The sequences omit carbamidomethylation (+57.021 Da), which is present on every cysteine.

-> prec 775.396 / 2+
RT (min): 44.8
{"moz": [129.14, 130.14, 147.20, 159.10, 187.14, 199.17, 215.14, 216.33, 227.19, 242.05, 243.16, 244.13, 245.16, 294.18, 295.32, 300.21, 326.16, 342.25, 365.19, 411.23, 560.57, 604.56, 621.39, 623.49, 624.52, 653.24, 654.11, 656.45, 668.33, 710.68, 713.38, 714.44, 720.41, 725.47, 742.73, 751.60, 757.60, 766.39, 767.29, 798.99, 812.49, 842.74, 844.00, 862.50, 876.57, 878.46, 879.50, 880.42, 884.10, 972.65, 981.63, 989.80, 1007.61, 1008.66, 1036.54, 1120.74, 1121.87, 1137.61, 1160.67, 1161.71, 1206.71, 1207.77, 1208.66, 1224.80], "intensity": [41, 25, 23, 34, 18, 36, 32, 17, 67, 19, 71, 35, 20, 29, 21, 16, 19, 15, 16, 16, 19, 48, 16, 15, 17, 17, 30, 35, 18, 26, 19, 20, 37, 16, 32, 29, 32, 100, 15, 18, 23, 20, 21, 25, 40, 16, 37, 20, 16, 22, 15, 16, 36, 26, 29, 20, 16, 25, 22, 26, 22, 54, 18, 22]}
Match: LLVSTCGVGAM[Oxidation]AAGAR
Certainty: 90%
Formula: C63H112N20O21S2 | Matched intensity: 26% | Bond coverage: 6 of 15 | Protein match: WD domain, G-beta repeat-containing protein (TGME49_311400, S8GCI0) | Species: Toxoplasma gondii | Neutral mass: 1548.777 Da | Residues the ladder does not order: G7-V8, G9-R16
Annotation: a2 = 199.17 | b2 = 227.19 | b3 = 326.16 | b6-H2O = 656.45 | b7-H2O = 713.38 | y8 = 720.41 | precursor-H2O++ = 766.39 | b8-H2O = 812.49 | y10 = 876.57 | y11 = 1036.54 | y12 = 1137.61 | y13 = 1224.80

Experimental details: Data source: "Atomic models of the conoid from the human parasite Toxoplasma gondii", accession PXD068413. Organism(s): Toxoplasma gondii. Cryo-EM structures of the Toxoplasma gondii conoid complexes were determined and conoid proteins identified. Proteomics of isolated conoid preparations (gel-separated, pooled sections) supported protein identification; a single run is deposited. The digestion used trypsin. The mass spectrometer was Orbitrap Eclipse. Low-resolution MS/MS; allow 0.5 m/z on fragment masses.